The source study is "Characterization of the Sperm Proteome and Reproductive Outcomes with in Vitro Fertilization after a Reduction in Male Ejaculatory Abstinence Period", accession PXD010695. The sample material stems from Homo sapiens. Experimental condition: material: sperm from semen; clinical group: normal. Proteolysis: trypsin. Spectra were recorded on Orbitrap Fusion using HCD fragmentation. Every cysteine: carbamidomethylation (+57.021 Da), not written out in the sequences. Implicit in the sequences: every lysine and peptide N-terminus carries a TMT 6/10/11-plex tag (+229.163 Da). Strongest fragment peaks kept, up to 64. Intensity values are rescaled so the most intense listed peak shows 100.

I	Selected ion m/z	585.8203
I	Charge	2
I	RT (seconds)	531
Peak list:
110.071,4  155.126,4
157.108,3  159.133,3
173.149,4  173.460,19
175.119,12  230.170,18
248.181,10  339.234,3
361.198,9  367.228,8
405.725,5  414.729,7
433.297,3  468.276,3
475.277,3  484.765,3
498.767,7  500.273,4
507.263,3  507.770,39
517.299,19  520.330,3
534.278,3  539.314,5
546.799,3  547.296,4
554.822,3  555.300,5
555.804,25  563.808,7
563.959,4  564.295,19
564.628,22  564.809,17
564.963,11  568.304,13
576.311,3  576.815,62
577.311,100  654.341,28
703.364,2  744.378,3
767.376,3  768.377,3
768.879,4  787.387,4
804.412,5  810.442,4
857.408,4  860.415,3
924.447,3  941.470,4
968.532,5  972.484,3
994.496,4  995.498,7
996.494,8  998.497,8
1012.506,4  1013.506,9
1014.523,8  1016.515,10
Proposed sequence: HTADRWR [almost certain, 99%]
Monoisotopic mass: 1169.6257 Da
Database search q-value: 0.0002
Protein match: Heat shock protein beta-1 (HSPB1, P04792)
Position in protein: 90-96
Precursor neutral mass: 1169.626 Da
Order taken from the database: none
Peak identities:
- 175.119: y1+
- 361.198: y2+
- 517.299: y3+
- 703.364: y5+
- 804.412: y6+
- 367.228: b1+
- 468.276: b2+
- 539.314: b3+
- 654.341: b4+
- 810.442: b5+
- 405.725: b5++
- 498.767: b6++
- 157.108: y1-H2O+
- 500.273: y3-NH3+
- 787.387: y6-NH3+
- 339.234: a1+
- 576.815: precursor-H2O++
- 577.311: precursor-NH3++
- 110.071: imm H
- 230.170: cleaved tag